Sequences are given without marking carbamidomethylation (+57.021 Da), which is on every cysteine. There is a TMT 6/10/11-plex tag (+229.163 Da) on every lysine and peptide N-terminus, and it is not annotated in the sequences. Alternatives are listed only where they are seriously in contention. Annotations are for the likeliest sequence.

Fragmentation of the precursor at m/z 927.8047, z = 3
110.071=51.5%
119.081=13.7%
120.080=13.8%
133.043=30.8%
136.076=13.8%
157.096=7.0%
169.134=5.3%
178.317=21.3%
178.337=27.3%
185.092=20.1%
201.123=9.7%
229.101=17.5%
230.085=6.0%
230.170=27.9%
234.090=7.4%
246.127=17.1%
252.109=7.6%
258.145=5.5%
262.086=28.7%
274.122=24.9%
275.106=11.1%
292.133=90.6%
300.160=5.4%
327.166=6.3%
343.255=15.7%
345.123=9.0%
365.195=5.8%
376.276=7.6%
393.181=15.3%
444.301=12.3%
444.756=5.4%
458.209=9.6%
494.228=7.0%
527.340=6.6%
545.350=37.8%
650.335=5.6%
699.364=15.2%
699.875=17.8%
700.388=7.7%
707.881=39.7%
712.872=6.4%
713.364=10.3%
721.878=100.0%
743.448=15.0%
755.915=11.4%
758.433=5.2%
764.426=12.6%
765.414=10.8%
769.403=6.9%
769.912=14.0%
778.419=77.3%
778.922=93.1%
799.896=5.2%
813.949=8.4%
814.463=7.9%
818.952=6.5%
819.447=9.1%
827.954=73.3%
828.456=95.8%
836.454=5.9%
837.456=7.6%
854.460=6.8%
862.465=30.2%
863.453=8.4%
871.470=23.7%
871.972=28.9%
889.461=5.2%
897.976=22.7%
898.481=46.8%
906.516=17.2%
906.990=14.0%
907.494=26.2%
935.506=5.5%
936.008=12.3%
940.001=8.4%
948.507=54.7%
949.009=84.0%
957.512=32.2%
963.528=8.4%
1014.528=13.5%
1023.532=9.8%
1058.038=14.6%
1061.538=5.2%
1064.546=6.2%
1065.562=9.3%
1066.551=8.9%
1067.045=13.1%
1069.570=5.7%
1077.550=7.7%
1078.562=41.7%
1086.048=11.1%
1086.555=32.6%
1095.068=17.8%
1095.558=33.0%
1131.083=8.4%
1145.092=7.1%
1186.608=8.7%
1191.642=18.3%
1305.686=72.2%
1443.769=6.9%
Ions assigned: 721.88 is b11 2+, 828.46 is b13 2+ iso1, 778.92 is b12 2+ iso1, 292.13 is y2, 949.01 is b16-H2O 2+ iso1, 778.42 is b12 2+, 827.95 is b13 2+, 1305.69 is b10, 948.51 is b16-H2O 2+, 110.07 is Imm-H, 898.48 is b15-NH3 2+, 1078.56 is b8, 545.35 is b3, 1086.56 is b19-NH3 2+, 957.51 is b16 2+, 133.04 is Imm-C(cam), 862.47 is b14-H2O 2+, 871.97 is b14 2+ iso1, 262.09 is TC internal, 230.17 is whole tag, 907.49 is b15 2+ iso1, 274.12 is y2-H2O, 871.47 is b14 2+, 897.98 is b15-H2O 2+, 1191.64 is b9, 1095.07 is b19 2+, 906.52 is b6, 343.26 is b1, 393.18 is y3, 743.45 is b5, 1058.04 is b18-NH3 2+, 906.99 is b15 2+, 769.91 is b12-NH3 2+, 136.08 is Imm-Y, 1014.53 is b17-NH3 2+, 1067.05 is b18 2+ iso1, 444.30 is b2, 1086.05 is b19-H2O 2+, 713.36 is b11-NH3 2+, 201.12 is VT internal, 819.45 is b13-NH3 2+, 1066.55 is b18 2+, 1186.61 is b21-NH3 2+, 963.53 is b7, 252.11 is NH internal, 234.09 is TC-CO internal, 157.10 is GV internal, 494.23 is y4, 527.34 is b3-H2O, 818.95 is b13-H2O 2+, 712.87 is b11-H2O 2+, 365.20 is LNH internal, 258.15 is VSA internal
Possible sequences: {"LTTPTYGDLNHLVSATMSGVTTCL": "99%"}
Mods: only the fixed ones | Elemental formula: C117[13C]4H198N29[15N]O40S2 | Error: -0.2 ppm | Matched intensity: 75% | Bond coverage: 20 of 23 | Measured neutral mass: 2780.392 Da | Specificity: one end was not made by the enzyme | Stretches of unproven order: P4-T5, M17-S18, C23-L24

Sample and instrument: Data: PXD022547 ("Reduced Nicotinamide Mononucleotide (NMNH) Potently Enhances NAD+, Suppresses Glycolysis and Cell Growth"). This one is from Homo sapiens. Experimental condition: material: cultured cells. The digest was prepared with trypsin. Precursors were fragmented using HCD; instrument: Orbitrap Fusion Lumos.